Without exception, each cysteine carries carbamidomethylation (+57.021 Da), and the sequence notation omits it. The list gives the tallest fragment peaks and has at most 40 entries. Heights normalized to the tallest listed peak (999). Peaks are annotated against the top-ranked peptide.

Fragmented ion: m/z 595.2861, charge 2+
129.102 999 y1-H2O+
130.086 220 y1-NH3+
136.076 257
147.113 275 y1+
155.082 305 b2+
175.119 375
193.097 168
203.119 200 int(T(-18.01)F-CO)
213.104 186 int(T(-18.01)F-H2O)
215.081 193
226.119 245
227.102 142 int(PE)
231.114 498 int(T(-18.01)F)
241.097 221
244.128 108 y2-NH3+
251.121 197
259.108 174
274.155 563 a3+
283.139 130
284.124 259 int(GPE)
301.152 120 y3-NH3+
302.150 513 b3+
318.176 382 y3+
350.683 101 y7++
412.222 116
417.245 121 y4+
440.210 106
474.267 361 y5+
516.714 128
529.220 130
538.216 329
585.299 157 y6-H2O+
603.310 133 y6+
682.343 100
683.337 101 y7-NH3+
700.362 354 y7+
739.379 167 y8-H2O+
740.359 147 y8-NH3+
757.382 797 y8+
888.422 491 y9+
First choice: AT(-18.01)FMGPEGVGNK, 0.85
PTMs: dehydration on T2
Theoretical neutral mass: 1188.5597 Da
Error: -1.8 ppm
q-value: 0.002
Protein match: Leucine/isoleucine/valine transporter subunit, periplasmic-binding component of ABC superfamily (livK1, Q1LKG9)
Protein positions: 249-260
Neutral mass: 1188.558 Da
Residues whose order the peaks leave open: A1-T2, G10-N11

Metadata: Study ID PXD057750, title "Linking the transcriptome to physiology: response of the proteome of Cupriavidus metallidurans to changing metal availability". Sample: Cupriavidus metallidurans CH34. Recorded for this sample: medium: Tris-buffered mineral salt medium with sodium gluconate. Digestion protease: trypsin. Peptides were fragmented with HCD and the spectra were recorded on Orbitrap Exploris 480.